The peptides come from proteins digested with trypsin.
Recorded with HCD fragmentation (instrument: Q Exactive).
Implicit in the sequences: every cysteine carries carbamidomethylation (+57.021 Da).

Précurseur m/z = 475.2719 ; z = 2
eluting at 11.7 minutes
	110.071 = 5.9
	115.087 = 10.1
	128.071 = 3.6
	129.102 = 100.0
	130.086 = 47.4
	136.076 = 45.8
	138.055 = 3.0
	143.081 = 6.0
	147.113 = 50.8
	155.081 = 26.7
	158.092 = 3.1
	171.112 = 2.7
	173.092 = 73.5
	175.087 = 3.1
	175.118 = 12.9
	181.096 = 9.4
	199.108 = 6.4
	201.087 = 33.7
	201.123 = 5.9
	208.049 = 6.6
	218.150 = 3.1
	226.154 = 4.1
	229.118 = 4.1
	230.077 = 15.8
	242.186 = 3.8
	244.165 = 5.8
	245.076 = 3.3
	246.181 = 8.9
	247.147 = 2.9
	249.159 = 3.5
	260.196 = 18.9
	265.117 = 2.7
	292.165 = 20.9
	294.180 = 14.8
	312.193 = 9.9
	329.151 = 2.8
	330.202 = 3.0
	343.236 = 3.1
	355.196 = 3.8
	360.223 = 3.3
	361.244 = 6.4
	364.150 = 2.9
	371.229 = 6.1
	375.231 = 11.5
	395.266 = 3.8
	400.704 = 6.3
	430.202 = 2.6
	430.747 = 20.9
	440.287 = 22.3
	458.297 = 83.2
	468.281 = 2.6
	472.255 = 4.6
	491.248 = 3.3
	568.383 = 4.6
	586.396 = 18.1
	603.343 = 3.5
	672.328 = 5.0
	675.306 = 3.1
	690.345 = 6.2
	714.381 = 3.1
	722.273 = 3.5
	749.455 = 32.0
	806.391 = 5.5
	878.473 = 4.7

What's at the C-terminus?
It is lysine (K).

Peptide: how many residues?
8 residues in total.

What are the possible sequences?
1. AEYKPTIK: 0.99

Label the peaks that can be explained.
129.102 y1-H2O; 130.086 y1-NH3; 136.076 Imm-Y; 147.113 y1; 171.112 int PT-CO; 173.092 a2; 181.096 int PT-H2O; 199.108 int PT; 201.087 b2; 226.154 int KP; 242.186 y2-H2O; 260.196 y2; 292.165 int YK; 294.180 int PTI-H2O; 312.193 int PTI; 343.236 y3-H2O; 361.244 y3; 364.150 b3; 375.231 y6++; 430.747 y7-H2O++; 440.287 y4-H2O; 458.297 y4; 568.383 y5-H2O; 586.396 y5; 672.328 b6-H2O; 690.345 b6; 749.455 y6

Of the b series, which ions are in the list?
b2, b3 and b6.